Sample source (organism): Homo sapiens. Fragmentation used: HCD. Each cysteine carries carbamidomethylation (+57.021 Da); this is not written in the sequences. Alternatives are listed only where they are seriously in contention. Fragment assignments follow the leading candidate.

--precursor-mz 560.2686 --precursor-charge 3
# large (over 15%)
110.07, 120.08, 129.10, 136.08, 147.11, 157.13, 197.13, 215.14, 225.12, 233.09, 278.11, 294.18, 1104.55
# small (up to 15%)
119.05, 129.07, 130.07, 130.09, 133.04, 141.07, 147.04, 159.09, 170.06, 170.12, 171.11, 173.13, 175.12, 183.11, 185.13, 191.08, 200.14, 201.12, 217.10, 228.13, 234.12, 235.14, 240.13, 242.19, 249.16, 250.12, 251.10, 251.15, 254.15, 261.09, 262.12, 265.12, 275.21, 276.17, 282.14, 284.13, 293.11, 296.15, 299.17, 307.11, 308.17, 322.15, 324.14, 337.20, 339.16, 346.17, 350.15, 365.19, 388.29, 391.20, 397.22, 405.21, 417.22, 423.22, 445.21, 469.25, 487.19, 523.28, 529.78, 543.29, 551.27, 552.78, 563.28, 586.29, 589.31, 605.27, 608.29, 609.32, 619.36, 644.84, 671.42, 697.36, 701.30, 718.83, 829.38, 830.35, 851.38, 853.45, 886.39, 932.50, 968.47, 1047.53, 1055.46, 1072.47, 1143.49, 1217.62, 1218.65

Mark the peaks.
147.11 → y1
294.18 → y2
423.22 → y3
586.29 → y4
829.38 → y6
886.39 → y7
1072.47 → y8
605.27 → y9++
718.83 → y12++
129.10 → y1-H2O
130.09 → y1-NH3
276.17 → y2-H2O
405.21 → y3-H2O
225.12 → b2-H2O
282.14 → b3-H2O
339.16 → b4-H2O
589.31 → b6-H2O
215.14 → a2
171.11 → internal-LG
228.13 → internal-LGG
251.15 → internal-LH
265.12 → internal-YE-CO
293.11 → internal-YE
296.15 → internal-HW-CO
308.17 → internal-GLH
324.14 → internal-HW
365.19 → internal-GGLH
487.19 → internal-WGQD
110.07 → imm(H)
120.08 → imm(F)
136.08 → imm(Y)
159.09 → imm(W)

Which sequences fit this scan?
#1 ELGGLHWGQDYEFK | 0.99

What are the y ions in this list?
y1, y2, y3, y4, y6, y7, y8, y9 and y12.